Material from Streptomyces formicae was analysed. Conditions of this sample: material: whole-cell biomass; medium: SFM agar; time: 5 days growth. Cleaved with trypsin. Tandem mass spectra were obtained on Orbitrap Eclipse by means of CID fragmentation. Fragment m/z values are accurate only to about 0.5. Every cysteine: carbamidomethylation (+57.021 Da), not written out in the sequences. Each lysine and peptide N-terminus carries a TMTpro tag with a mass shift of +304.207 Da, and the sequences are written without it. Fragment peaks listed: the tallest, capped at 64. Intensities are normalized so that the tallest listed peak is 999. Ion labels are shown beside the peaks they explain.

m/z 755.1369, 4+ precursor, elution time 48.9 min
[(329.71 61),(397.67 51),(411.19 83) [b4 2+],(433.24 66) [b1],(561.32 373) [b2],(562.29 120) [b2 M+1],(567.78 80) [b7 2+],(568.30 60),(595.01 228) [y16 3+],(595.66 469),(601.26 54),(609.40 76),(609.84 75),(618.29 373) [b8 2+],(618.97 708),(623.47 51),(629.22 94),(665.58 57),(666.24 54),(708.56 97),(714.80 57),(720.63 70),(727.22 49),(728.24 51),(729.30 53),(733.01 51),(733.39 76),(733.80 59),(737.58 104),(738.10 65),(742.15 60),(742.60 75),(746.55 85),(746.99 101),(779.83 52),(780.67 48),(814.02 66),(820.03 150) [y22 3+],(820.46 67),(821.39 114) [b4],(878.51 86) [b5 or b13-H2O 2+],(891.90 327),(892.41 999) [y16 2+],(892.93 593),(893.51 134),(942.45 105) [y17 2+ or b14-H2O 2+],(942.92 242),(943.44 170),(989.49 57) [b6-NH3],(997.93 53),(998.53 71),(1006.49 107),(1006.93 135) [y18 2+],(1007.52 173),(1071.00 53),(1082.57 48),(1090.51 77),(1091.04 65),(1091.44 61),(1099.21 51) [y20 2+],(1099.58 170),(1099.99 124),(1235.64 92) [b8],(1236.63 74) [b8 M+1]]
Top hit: QQPYGQQTPQGQQQPYGHPPVPPR
Estimated probability: 0.90
Runners-up: none
PTMs: only the fixed ones
Chemical formula: C128[13C]7H202N38[15N]2O39
Error: -1.4 ppm
Intensity explained: 36%
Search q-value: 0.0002
From protein: Yip1 domain-containing protein (KY5_4220c, A0A291QCD6)
Position in protein: 23-46